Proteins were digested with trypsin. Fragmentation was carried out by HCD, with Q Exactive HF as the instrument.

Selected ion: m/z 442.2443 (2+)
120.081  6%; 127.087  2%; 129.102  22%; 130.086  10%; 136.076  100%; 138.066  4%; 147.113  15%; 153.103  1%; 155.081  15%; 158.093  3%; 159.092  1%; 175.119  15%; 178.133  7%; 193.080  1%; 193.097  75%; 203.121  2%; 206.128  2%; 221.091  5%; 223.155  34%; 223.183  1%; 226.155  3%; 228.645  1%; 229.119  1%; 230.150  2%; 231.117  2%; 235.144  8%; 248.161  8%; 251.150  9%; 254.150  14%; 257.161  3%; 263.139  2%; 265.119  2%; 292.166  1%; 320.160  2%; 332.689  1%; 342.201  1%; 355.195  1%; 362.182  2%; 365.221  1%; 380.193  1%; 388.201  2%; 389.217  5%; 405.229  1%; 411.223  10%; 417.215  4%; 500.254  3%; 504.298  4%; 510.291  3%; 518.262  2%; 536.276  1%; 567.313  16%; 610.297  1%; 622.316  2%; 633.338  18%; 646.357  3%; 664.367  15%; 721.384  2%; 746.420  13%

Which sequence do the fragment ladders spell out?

The precursor, m/z 442.2443 with charge state 2+, has neutral mass 882.474 Da.

y series from the C-terminal end, starting value H2O + H+ (19.018):
y1 175.119: +156.101 = R
y3 405.229: +230.110 = a gap that could be E + T, or M + V
y4 504.298: +99.069 = V
y5 633.338: +129.040 = E
y6 746.420: +113.082 = L/I
Subtracting the last y ion from MH+: 137.06 = H

Start at 1.007 (a proton) and follow the b series from the N-terminus:
b2 251.150: +250.143 = a gap that could be H + L/I
b3 380.193: +129.043 = E
b5 610.297: +230.104 = a gap that could be E + T, or M + V
MH+ less water exceeds the last b ion by 255.17, corresponding to a gap that could be R + V

The complement of y 405.229 lies 131.04 from b 610.297: M
The complement of y 175.119 lies 99.07 from b 610.297: V

Matched peptide: HIEVMVR. Calculated mass: 882.475 Da. Caveat: nothing in these steps tells L from I.

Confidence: secure, 99%
Marked peaks: 175.119 y1 | 405.229 y3 | 504.298 y4 | 633.338 y5 | 746.420 y6 | 251.150 b2 | 380.193 b3 | 610.297 b5 | 355.195 b6²⁺ | 158.093 y1-NH3 | 257.161 y2-NH3 | 388.201 y3-NH3 | 362.182 b3-H2O | 223.155 a2 | 342.201 int(IEV)